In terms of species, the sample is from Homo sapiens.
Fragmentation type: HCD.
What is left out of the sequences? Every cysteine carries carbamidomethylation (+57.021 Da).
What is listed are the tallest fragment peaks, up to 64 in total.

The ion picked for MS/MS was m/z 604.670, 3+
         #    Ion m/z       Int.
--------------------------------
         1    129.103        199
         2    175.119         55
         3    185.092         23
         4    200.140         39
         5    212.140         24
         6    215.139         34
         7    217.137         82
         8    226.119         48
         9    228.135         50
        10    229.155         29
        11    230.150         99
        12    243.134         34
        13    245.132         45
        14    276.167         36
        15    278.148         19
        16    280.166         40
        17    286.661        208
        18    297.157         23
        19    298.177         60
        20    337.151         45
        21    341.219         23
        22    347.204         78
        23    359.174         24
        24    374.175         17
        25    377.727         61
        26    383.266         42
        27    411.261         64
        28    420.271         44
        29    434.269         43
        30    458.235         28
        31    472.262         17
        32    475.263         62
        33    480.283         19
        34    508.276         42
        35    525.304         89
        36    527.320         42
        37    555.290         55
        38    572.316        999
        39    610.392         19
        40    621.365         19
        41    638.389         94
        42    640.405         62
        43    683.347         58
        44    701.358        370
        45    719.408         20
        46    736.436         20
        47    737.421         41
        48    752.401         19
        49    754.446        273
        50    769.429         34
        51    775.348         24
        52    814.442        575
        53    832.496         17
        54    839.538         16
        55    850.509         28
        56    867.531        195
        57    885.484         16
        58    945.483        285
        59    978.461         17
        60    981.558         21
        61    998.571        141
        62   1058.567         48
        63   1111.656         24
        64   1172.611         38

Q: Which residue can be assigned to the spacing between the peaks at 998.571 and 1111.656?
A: Between the peaks lies a gap of 113.085, matching leucine or isoleucine (L/I), for which the residue mass is 113.084.

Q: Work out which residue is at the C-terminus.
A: The residue is arginine (R).

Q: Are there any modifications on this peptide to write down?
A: No modifications to list.

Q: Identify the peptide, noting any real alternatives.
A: TKPSLINIMIEPQATR
Posterior probability: 90%
Next best: -

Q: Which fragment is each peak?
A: y1 (175.12) | y2 (276.17) | y3 (347.20) | y4 (475.26) | y5 (572.32) | y5++ (286.66) | y6 (701.36) | y7 (814.44) | y8 (945.48) | y9 (1058.57) | y10 (1172.61) | b2 (230.15) | b5 (527.32) | b6 (640.41) | b7 (754.45) | b7++ (377.73) | b8 (867.53) | b8++ (434.27) | b9 (998.57) | b10 (1111.66) | y4-NH3 (458.24) | y5-NH3 (555.29) | y5-NH3++ (278.15) | y6-H2O (683.35) | b2-H2O (212.14) | b7-H2O (736.44) | b7-NH3 (737.42) | b8-NH3 (850.51) | a8 (839.54) | int PS (185.09) | int IN-CO (200.14) | int IE-CO (215.14) | int IM-CO (217.14) | int PQ (226.12) | int IN (228.14) | int IE (243.13) | int IM (245.13) | int PSL-H2O (280.17) | int PQA (297.16) | int PSL (298.18) | int LIN (341.22) | int NIM (359.17) | int MIE (374.18) | int PSLI (411.26) | int INIM (472.26) | int PSLIN (525.30) | int PSLINI (638.39)